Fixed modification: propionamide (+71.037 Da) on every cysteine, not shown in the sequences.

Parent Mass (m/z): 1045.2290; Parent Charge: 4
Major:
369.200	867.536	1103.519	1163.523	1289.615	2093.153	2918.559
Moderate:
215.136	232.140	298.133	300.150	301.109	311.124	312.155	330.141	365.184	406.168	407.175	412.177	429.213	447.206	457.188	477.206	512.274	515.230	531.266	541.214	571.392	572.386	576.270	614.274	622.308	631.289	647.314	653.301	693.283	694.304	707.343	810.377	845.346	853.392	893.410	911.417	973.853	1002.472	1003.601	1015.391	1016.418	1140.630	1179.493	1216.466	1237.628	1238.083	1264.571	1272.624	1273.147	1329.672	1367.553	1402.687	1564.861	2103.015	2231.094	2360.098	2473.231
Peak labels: 232.140 = y2, 330.141 = a3, 369.200 = y3, 541.214 = QQM[Oxidation]H internal, 614.274 = y5-NH3, 631.289 = y5, 1002.472 = y9, 1015.391 = b9, 1103.519 = y10, 1179.493 = b22-H2O²⁺, 1216.466 = b11, 1272.624 = y23²⁺, 1289.615 = y11, 1402.687 = y12, 2103.015 = y19, 2231.094 = y20, 2360.098 = y21, 2473.231 = y22
Candidate peptides:
  DNQQM[Oxidation]HSSASNGM[Oxidation]TLALEQGDQLSVTLWTGNSIFDHGR (probable, 90%)
Monoisotopic mass: 4176.8865 Da
Share of listed intensity explained: 32%
Bond coverage: 14 of 37
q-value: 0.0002

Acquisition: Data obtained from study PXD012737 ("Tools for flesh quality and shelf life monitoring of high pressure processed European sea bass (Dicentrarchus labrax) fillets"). The origin of the sample is Dicentrarchus labrax. Experimental condition: run type: pooled QC. The proteins underwent trypsin digestion. MS/MS acquired on TripleTOF 5600.